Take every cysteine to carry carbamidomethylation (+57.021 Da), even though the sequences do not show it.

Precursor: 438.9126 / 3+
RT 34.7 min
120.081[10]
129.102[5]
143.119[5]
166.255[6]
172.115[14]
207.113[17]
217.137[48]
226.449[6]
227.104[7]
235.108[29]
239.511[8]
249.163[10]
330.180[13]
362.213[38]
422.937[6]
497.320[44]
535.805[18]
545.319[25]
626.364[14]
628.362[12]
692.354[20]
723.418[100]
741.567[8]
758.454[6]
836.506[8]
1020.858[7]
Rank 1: MLSFLPEPKPR
Estimated probability: 99%
Precursor mass error: -0.5 ppm | Bonds covered: 5 of 10 | Protein: NAD-specific glutamate dehydrogenase (gdhB, A0A0D8FYP6) | Location: 757-767 | Organism: Ferrimicrobium acidiphilum | Residues whose order the peaks leave open: M1-L2, S3-F4, P8-R11
Interpreted peaks: 497.320 y4+ | 249.163 y4++ | 626.364 y5+ | 723.418 y6+ | 362.213 y6++ | 836.506 y7+ | 535.805 y9++ | 217.137 a2+ | 207.113 int SF-CO | 227.104 int PE | 235.108 int SF | 120.081 immonium F

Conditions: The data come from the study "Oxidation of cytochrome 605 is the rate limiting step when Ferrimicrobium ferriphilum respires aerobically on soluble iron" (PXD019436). Species sampled: Ferrimicrobium acidiphilum DSM 19497. The sample: strain: DSM 19497; material: cells. Proteolysis: trypsin. Spectra from Orbitrap Fusion, fragmentation method HCD.